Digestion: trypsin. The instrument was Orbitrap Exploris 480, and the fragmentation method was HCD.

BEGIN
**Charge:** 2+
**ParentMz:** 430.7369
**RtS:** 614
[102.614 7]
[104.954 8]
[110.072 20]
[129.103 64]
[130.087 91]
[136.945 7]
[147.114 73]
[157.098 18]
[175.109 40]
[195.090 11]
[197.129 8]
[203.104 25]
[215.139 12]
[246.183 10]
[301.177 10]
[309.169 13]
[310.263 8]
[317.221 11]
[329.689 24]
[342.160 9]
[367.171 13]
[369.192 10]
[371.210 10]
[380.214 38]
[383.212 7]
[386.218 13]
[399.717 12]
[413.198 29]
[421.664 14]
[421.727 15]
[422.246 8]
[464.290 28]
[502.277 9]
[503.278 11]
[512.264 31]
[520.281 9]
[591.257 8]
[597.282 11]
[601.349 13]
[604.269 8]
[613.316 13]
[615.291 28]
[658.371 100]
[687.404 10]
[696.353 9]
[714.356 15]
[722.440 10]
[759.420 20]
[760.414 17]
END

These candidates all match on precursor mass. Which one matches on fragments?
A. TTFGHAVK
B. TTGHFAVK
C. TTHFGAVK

B. b and y ions matched in the spectrum: 10 for A, 13 for B and 10 for C.

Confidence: 99%
Interpreted peaks:
imm. H	110.072
y1-H2O	129.103
y1-NH3	130.087
y1	147.114
a2	175.109
internal GH	195.090
b2	203.104
y2	246.183
y5(2+)	301.177
y3	317.221
y6(2+)	329.689
internal GHF	342.160
y7-H2O(2+)	371.210
y7(2+)	380.214
internal GHFA	413.198
p-H2O(2+)	421.727
y4	464.290
b6-H2O	597.282
y5	601.349
b6	615.291
y6	658.371
b7-H2O	696.353
b7	714.356
y7	759.420